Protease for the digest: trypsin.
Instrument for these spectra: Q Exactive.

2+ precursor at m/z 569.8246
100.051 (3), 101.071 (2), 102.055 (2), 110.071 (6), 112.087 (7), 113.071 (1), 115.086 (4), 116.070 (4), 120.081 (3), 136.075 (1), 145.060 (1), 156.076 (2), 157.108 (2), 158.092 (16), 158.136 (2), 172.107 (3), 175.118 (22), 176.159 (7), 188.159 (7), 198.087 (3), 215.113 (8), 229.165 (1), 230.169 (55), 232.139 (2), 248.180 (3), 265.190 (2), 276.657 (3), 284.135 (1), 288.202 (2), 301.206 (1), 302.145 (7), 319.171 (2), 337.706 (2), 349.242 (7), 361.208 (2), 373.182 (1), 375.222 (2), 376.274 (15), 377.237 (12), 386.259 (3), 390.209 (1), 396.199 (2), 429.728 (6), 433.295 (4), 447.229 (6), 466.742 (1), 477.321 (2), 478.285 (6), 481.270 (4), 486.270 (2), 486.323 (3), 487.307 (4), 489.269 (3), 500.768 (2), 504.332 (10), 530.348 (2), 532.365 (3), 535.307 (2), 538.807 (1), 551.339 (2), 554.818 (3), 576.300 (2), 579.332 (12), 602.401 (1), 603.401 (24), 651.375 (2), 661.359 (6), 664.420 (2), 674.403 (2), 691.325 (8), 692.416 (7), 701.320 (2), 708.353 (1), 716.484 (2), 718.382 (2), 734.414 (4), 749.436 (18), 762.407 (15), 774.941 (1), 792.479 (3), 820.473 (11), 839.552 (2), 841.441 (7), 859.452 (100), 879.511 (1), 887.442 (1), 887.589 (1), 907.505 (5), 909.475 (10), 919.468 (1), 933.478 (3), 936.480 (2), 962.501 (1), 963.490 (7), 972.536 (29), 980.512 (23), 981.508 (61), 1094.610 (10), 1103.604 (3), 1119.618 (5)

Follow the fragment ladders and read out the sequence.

Given a precursor m/z of 569.8246 and a charge of 2+, the neutral mass equals 1137.635 Da.

y fragments, read from the C-terminus, starting with one water and one proton (19.018):
y1 175.118: +156.100 = R
y2 232.139: +57.021 = G
y3 319.171: +87.032 = S
y4 390.209: +71.038 = A
y5 447.229: +57.020 = G
y7 661.359: +214.130 = possibly L/I + T (order not shown)
y8 762.407: +101.048 = T
Whole peptide (MH+) minus the last y ion: 376.23 = F with the terminal +229.16

b fragments, read from the N-terminus, starting with one proton (1.007):
b1 377.237: +376.230 = F with the terminal +229.16
b2 478.285: +101.048 = T
b3 579.332: +101.047 = T
b4 692.416: +113.084 = L/I
b5 749.436: +57.020 = G
b6 820.473: +71.037 = A
b7 907.505: +87.032 = S
Delta mass, final b ion to full peptide (MH+ minus water): 213.13 = possibly G + R, or N + V (order not shown)

Spectrum assigned to (tmt)-FTTLGASGR (calc. 1137.635 Da). These steps cannot tell L from I.

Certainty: high, 99%
Annotated peaks: cleaved tag at 230.169; y1 at 175.118; b5 at 749.436; y1-NH3 at 158.092; y8 at 762.407; b1 at 377.237; b3 at 579.332; b6 at 820.473; y2-NH3 at 215.113; imm. R-NH3 at 112.087; y3-NH3 at 302.145; b4 at 692.416; a1 at 349.242; y5 at 447.229; b2 at 478.285; y7 at 661.359; b7 at 907.505; a6 at 792.479; imm. F at 120.081; y2 at 232.139; y3 at 319.171; a3 at 551.339; b4-H2O at 674.403; a4 at 664.420; y1-H2O at 157.108; y4 at 390.209; a7 at 879.511; y4-NH3 at 373.182